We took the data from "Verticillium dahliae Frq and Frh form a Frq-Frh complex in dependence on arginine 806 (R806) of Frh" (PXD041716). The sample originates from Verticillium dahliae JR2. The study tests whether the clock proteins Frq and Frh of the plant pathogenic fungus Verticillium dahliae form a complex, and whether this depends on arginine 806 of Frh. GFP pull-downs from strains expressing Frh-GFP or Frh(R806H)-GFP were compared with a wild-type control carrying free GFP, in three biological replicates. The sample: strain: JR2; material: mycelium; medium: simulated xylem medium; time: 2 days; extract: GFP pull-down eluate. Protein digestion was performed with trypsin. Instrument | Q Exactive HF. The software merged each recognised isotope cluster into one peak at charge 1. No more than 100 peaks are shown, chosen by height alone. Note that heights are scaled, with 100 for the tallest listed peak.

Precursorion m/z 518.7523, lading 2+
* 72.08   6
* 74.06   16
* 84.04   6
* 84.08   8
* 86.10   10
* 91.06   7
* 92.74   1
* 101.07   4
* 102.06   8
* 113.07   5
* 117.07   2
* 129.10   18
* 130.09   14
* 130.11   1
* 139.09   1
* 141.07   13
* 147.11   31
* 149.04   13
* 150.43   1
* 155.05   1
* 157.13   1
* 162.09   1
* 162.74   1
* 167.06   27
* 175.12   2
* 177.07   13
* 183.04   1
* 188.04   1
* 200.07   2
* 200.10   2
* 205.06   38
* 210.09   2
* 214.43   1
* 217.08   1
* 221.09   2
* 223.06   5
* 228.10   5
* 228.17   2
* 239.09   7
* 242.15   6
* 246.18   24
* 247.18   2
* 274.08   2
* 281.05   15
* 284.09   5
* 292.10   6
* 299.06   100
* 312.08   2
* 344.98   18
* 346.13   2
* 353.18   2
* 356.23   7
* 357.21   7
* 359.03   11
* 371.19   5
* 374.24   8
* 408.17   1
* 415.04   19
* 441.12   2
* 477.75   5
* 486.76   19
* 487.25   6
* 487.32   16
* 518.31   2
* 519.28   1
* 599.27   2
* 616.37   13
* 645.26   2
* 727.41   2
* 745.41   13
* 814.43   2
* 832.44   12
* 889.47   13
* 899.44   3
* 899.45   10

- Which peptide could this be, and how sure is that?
  M[Oxidation]GSEELQVK, probability 99%

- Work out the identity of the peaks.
  72.08	V immonium
84.04	E-H2O immonium
84.08	K-NH3 immonium
86.10	L/I immonium
101.07	Q immonium
102.06	E immonium
129.10	y1-H2O
130.09	y1-NH3
130.11	y1-H2O 13C
141.07	b2-CH4SO
147.11	y1
177.07	a2
205.06	b2
228.10	b3-CH4SO
228.17	y2-H2O
246.18	y2
247.18	y2 13C
274.08	b3-H2O
292.10	b3
346.13	internal SEE
353.18	internal ELQ-H2O
356.23	y3-H2O
357.21	y3-NH3
371.19	internal ELQ
374.24	y3
486.76	p-CH4SO²⁺
487.32	y4
599.27	b6-CH4SO
616.37	y5
645.26	b6-H2O
727.41	y6-H2O
745.41	y6
814.43	y7-H2O
832.44	y7
889.47	y8